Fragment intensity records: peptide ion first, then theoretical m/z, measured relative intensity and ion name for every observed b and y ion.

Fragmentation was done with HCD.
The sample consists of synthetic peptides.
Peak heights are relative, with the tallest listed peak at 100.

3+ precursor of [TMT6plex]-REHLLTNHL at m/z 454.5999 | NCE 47
<peaks>
132.102 -- 8 <y1+>
193.639 -- 13 <b1++>
258.161 -- 24 <b2++>
269.161 -- 20 <y2+>
326.690 -- 100 <b3++>
383.232 -- 63 <b4++>
386.271 -- 20 <b1+>
439.774 -- 28 <b5++>
490.298 -- 5 <b6++>
515.314 -- 15 <b2+>
547.319 -- 13 <b7++>
652.373 -- 27 <b3+>
765.457 -- 10 <b4+>
</peaks>

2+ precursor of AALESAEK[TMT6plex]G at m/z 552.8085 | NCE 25
<peaks>
143.081 -- 5 <b2+>
256.166 -- 34 <b3+>
385.208 -- 22 <b4+>
425.229 -- 9 <y6++>
433.297 -- 34 <y2+>
472.240 -- 10 <b5+>
481.771 -- 32 <y7++>
515.293 -- 37 <b8++>
543.277 -- 17 <b6+>
562.340 -- 60 <y3+>
633.377 -- 38 <y4+>
672.320 -- 6 <b7+>
720.409 -- 100 <y5+>
849.452 -- 39 <y6+>
962.536 -- 9 <y7+>
</peaks>

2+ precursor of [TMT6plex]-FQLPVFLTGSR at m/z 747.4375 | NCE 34
<peaks>
175.119 -- 27 <y1+>
262.151 -- 2 <y2+>
319.172 -- 7 <y3+>
377.239 -- 70 <b1+>
420.220 -- 10 <y4+>
505.297 -- 99 <b2+>
533.304 -- 7 <y5+>
618.381 -- 87 <b3+>
680.373 -- 10 <y6+>
715.434 -- 4 <b4+>
779.441 -- 4 <y7+>
814.502 -- 34 <b5+>
876.494 -- 100 <y8+>
961.571 -- 21 <b6+>
989.578 -- 25 <y9+>
1074.655 -- 11 <b7+>
1117.636 -- 31 <y10+>
1175.703 -- 6 <b8+>
1232.724 -- 2 <b9+>
1319.756 -- 4 <b10+>
</peaks>

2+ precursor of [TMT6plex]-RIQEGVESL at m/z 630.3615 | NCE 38
<peaks>
132.102 -- 25 <y1+>
219.134 -- 41 <y2+>
348.177 -- 3 <y3+>
378.732 -- 17 <b4++>
386.271 -- 9 <b1+>
407.243 -- 36 <b5++>
456.777 -- 33 <b6++>
499.355 -- 2 <b2+>
521.298 -- 100 <b7++>
564.814 -- 38 <b8++>
627.414 -- 3 <b3+>
756.457 -- 5 <b4+>
813.478 -- 11 <b5+>
912.546 -- 10 <b6+>
1041.589 -- 11 <b7+>
1128.621 -- 2 <b8+>
</peaks>

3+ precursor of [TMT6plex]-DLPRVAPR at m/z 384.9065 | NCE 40
<peaks>
175.119 -- 38 <y1+>
272.172 -- 20 <y2+>
299.693 -- 2 <y5++>
343.209 -- 21 <y3+>
345.197 -- 100 <b1+>
348.219 -- 13 <y6++>
356.221 -- 34 <b4++>
404.761 -- 30 <y7++>
405.755 -- 10 <b5++>
441.274 -- 7 <b6++>
442.277 -- 33 <y4+>
458.281 -- 48 <b2+>
</peaks>

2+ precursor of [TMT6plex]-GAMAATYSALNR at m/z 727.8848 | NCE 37
<peaks>
175.119 -- 100 <y1+>
287.192 -- 40 <b1+>
289.162 -- 14 <y2+>
358.229 -- 67 <b2+>
402.246 -- 11 <y3+>
448.235 -- 5 <y8++>
473.283 -- 11 <y4+>
489.269 -- 61 <b3+>
560.315 -- 84 <y5+>
631.344 -- 90 <b5+>
723.378 -- 19 <y6+>
732.391 -- 95 <b6+>
824.426 -- 25 <y7+>
895.463 -- 55 <y8+>
966.500 -- 51 <y9+>
982.487 -- 44 <b8+>
1053.524 -- 32 <b9+>
1097.541 -- 31 <y10+>
1166.608 -- 10 <b10+>
1168.578 -- 20 <y11+>
</peaks>

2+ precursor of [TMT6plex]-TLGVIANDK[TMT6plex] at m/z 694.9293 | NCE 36
<peaks>
331.218 -- 55 <b1+>
376.276 -- 100 <y1+>
444.302 -- 29 <b2+>
491.303 -- 12 <y2+>
501.323 -- 54 <b3+>
600.392 -- 68 <b4+>
605.346 -- 22 <y3+>
676.383 -- 43 <y4+>
713.476 -- 33 <b5+>
784.513 -- 17 <b6+>
789.467 -- 31 <y5+>
888.535 -- 8 <y6+>
898.556 -- 8 <b7+>
945.557 -- 26 <y7+>
1013.583 -- 24 <b8+>
1058.641 -- 15 <y8+>
</peaks>

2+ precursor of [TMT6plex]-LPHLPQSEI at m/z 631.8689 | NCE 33
<peaks>
132.102 -- 1 <y1+>
343.254 -- 34 <b1+>
345.729 -- 20 <b4++>
394.255 -- 8 <b5++>
440.307 -- 4 <b2+>
458.284 -- 32 <b6++>
476.235 -- 3 <y4+>
501.800 -- 10 <b7++>
566.322 -- 31 <b8++>
573.288 -- 70 <y5+>
577.366 -- 66 <b3+>
686.372 -- 7 <y6+>
690.450 -- 100 <b4+>
915.561 -- 2 <b6+>
920.484 -- 2 <y8+>
</peaks>